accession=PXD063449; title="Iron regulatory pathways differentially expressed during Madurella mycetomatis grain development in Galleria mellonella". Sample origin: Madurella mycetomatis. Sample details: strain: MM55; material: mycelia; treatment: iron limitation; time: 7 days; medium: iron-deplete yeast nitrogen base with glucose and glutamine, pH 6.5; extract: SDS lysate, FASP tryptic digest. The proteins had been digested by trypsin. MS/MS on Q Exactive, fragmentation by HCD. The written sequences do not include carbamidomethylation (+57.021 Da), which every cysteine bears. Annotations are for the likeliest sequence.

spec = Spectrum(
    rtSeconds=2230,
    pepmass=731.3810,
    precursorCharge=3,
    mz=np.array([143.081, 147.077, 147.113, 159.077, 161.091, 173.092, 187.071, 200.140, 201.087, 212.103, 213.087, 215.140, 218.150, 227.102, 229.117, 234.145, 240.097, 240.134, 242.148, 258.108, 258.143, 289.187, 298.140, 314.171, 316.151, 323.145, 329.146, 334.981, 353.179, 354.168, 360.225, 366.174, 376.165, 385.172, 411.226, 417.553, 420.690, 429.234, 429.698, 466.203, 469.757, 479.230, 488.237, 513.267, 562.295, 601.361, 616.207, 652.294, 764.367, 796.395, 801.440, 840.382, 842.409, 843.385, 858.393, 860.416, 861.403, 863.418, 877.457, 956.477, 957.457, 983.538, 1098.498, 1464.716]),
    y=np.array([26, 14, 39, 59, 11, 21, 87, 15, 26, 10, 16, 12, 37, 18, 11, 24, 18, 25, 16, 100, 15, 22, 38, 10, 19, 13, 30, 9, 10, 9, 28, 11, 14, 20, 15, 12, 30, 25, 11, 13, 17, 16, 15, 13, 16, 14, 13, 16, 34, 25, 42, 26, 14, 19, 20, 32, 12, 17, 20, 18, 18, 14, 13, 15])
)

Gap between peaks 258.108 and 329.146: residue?
Gap: 71.038 | Match: alanine (A) | Residue mass: 71.037

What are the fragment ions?
143.081 AA internal
147.113 y1
159.077 a2
173.092 AE-28 internal
187.071 b2
200.140 y2-18
201.087 AE internal
218.150 y2
240.097 b3-18
240.134 EK-18 internal
242.148 QL internal
258.108 b3
258.143 EK internal
289.187 y3
323.145 ANH internal
329.146 b4
360.225 y4
466.203 HAEQ internal
469.757 y9^2
562.295 y11^2
601.361 y6
796.395 b15^2
801.440 y8
843.385 b8
860.416 b16^2
956.477 b9

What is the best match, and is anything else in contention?
DAAAEKEQLLANHAEQLAAAK (99%)